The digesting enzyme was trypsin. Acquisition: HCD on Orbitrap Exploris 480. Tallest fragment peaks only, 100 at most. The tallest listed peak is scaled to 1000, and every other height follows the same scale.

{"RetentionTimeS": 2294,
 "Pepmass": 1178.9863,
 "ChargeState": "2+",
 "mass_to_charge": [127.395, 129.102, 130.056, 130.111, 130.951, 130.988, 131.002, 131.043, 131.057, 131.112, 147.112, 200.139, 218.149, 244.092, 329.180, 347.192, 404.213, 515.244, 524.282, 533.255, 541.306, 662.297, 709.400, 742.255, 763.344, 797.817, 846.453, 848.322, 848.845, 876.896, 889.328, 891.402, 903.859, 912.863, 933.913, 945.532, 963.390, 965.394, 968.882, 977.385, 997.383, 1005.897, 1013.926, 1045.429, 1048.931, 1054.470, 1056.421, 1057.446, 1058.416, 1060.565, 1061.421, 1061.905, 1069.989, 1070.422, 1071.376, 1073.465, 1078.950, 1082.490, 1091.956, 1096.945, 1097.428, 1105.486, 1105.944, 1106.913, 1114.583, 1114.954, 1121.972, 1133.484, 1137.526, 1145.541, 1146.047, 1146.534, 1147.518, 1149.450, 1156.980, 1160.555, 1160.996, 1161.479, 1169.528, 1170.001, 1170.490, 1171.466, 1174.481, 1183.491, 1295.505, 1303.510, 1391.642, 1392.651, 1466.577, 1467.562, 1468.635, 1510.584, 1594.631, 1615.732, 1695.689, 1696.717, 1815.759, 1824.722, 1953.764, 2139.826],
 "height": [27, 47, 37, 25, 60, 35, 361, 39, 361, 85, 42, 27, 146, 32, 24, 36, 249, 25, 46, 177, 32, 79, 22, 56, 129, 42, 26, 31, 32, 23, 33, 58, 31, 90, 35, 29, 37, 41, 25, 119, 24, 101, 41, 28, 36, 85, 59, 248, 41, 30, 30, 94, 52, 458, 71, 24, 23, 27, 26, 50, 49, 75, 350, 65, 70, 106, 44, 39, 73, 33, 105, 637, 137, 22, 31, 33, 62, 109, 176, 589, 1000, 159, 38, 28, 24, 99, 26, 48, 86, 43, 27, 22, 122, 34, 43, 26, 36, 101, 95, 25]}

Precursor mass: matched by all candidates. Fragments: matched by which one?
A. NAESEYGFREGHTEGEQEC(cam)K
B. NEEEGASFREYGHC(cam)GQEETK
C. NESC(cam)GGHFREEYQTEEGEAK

C: NESC(cam)GGHFREEYQTEEGEAK.

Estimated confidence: confident, 99%
Peak annotations: {"129.10": "y1-H2O", "147.11": "y1", "200.14": "y2-H2O", "218.15": "y2", "244.09": "b2", "329.18": "y3-H2O", "347.19": "y3", "404.21": "y4", "515.24": "y5-H2O", "533.26": "y5", "662.30": "y6", "742.26": "b7", "763.34": "y7", "797.82": "b13(2+)", "876.90": "y14(2+)", "889.33": "b8", "891.40": "y8", "903.86": "b15-H2O(2+)", "912.86": "b15(2+)", "933.91": "y16(2+)", "968.88": "b16-NH3(2+)", "977.39": "b16(2+)", "997.38": "b17-NH3(2+)", "1005.90": "b17(2+)", "1013.93": "y17(2+)", "1045.43": "b9", "1048.93": "y18-NH3(2+)", "1054.47": "y9", "1057.45": "y18(2+)", "1061.42": "b18-H2O(2+)", "1061.91": "b18-NH3(2+)", "1070.42": "b18(2+)", "1096.95": "b19-H2O(2+)", "1097.43": "b19-NH3(2+)", "1105.94": "b19(2+)", "1121.97": "y19(2+)", "1170.49": "precursor-NH3(2+)", "1174.48": "b10", "1303.51": "b11", "1466.58": "b12", "1468.64": "y12", "1594.63": "b13", "1615.73": "y13", "1695.69": "b14", "1824.72": "b15", "1953.76": "b16", "2139.83": "b18"}